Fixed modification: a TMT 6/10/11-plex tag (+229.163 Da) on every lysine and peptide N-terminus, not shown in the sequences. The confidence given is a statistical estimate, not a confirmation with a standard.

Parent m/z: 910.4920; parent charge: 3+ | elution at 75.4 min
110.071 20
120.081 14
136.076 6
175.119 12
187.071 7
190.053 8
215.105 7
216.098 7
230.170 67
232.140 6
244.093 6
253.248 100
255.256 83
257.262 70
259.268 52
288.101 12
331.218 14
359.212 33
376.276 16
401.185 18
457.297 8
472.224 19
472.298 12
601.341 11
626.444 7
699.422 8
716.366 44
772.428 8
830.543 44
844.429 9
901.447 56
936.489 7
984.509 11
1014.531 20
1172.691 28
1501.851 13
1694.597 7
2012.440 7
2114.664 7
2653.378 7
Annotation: y1 (175.119) | y2 (232.140) | y5 (830.543) | y8 (1172.691) | y11 (1501.851) | b1 (359.212) | b2 (472.298) | b3 (601.341) | b4 (716.366) | b6 (844.429) | b7 (901.447) | b8 (1014.531) | a1 (331.218) | DAG internal (244.093) | whole tag (230.170)
ID: ELEDAGGLVDLTDNLDKLQGR (confidence 90%)
Formula: C111[13C]8H199N29[15N]2O41 | Monoisotopic mass: 2728.4649 Da | Error: -3.9 ppm | Matched intensity: 42% | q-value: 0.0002 | From protein: Plastid-lipid-associated protein 6 (KIW84_063637, A0A9D5A532) | Species: Pisum sativum | Residues the ladder does not order: A5-G6, V9-D10, L11-D13, N14-D16, K17-Q19

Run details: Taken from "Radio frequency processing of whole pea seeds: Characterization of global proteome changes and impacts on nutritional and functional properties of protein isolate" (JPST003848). Biological source: Lathyrus oleraceus subsp. oleraceus. Experimental condition: material: seed protein isolate. Cleavage enzyme: trypsin. Data were collected on Q Exactive.